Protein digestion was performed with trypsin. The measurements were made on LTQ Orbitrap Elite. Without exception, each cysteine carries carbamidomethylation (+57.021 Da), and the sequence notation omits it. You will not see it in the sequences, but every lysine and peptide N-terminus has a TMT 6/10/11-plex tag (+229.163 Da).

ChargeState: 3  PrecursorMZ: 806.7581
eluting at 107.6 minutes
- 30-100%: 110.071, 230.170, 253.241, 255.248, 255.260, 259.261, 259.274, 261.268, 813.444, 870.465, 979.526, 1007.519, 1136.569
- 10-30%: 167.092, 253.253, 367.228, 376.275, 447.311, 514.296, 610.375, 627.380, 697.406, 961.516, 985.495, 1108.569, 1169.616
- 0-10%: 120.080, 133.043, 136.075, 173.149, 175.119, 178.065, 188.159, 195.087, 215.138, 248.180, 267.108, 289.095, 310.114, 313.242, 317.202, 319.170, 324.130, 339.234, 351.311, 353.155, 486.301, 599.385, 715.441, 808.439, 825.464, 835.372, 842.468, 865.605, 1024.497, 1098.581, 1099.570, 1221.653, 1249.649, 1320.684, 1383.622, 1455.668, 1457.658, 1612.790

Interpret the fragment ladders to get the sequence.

Precursor m/z 806.7581, charge 3+, neutral mass 2417.252 Da.

y-ion ladder, read starting at the C-terminus, from H2O plus a proton (19.018):
y1 376.275: +357.257 = K(+229.16)
y2 447.311: +71.036 = A
y3 610.375: +163.064 = Y
y4 697.406: +87.031 = S
y5 825.464: +128.058 = Q
y6 985.495: +160.031 = C(+57.02)
y7 1098.581: +113.086 = L/I
y8 1169.616: +71.035 = A
From the last y ion up to MH+: 1248.64 = an unresolved gap

b ions: N-terminus first, starting mass one proton (1.007):
b1 367.228: +366.221 = H with the terminal +229.16
b2 514.296: +147.068 = F
b3 627.380: +113.084 = L/I
b? 813.444: +186.064 = a gap, perhaps W, or A + D, or E + G
b? 870.465: +57.021 = G
b? 1007.519: +137.054 = H
b? 1136.569: +129.050 = E
b? 1249.649: +113.080 = L/I
b? 1320.684: +71.035 = A

Partial sequence: HFL[gap 186.064]GHELALCQSYAK. L is written for L/I.

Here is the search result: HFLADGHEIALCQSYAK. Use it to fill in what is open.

The gap of 186.064 is AD, calculated 186.064.
The whole peptide comes to 2417.257 Da, against 2417.252 measured.

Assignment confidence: 0.99
Assignments:
* 110.071 = H immonium
* 120.080 = F immonium
* 133.043 = C(cam) immonium
* 136.075 = Y immonium
* 167.092 = GH-CO internal
* 195.087 = GH internal
* 230.170 = whole tag
* 267.108 = HE internal
* 289.095 = CQ internal
* 310.114 = DGH internal
* 324.130 = GHE internal
* 339.234 = a1+
* 367.228 = b1+
* 376.275 = y1+
* 447.311 = y2+
* 486.301 = a2+
* 514.296 = b2+
* 599.385 = a3+
* 610.375 = y3+
* 627.380 = b3+
* 697.406 = y4+
* 808.439 = y5-NH3+
* 813.444 = b5+
* 825.464 = y5+
* 842.468 = a6+
* 870.465 = b6+
* 979.526 = a7+
* 985.495 = y6+
* 1007.519 = b7+
* 1098.581 = y7+
* 1108.569 = a8+
* 1136.569 = b8+
* 1169.616 = y8+
* 1221.653 = a9+
* 1249.649 = b9+
* 1320.684 = b10+